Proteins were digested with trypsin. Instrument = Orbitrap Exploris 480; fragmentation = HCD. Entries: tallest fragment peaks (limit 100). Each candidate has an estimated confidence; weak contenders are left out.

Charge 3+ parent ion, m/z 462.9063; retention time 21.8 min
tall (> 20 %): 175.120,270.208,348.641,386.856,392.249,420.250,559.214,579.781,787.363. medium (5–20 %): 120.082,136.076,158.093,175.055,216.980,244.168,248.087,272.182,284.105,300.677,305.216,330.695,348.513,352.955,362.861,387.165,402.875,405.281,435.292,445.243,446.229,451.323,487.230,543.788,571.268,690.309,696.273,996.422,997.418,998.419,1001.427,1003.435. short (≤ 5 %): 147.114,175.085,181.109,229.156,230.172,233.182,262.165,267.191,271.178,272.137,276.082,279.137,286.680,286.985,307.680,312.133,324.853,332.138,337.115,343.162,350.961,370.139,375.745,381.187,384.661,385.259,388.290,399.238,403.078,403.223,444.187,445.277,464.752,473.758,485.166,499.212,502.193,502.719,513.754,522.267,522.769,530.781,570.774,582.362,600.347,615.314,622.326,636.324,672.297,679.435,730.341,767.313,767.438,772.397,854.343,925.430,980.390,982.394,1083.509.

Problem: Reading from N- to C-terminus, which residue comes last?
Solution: It is proline (P).

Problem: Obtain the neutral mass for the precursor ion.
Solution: The expression (m/z − 1.00728) × 3 evaluates to 1385.697 Da.

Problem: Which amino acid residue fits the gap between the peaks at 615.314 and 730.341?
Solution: Gap of 115.027 observed, consistent with residue mass 115.027 for aspartate (D).

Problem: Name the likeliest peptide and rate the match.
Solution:
1. (+304.21)-SAHGDRDDLP (very strong)

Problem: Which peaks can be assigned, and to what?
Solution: 229.156 (y(2)+), 300.677 (b(3)++), 305.216 (intact tag), 387.165 (internal DRD), 392.249 (b(1)+), 435.292 (a(2)+), 444.187 (internal GDRD), 445.277 (b(2)-H2O+), 464.752 (b(6)++), 502.193 (internal DRDD), 513.754 (b(7)-NH3++), 522.267 (b(7)++), 570.774 (b(8)-H2O++), 571.268 (b(8)-NH3++), 579.781 (b(8)++), 600.347 (b(3)+), 615.314 (y(5)+), 636.324 (b(9)++), 730.341 (y(6)+), 772.397 (b(5)+), 787.363 (y(7)+)

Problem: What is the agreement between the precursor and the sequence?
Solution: The m/z should be 462.9026 in theory, so the error is +8.0 ppm.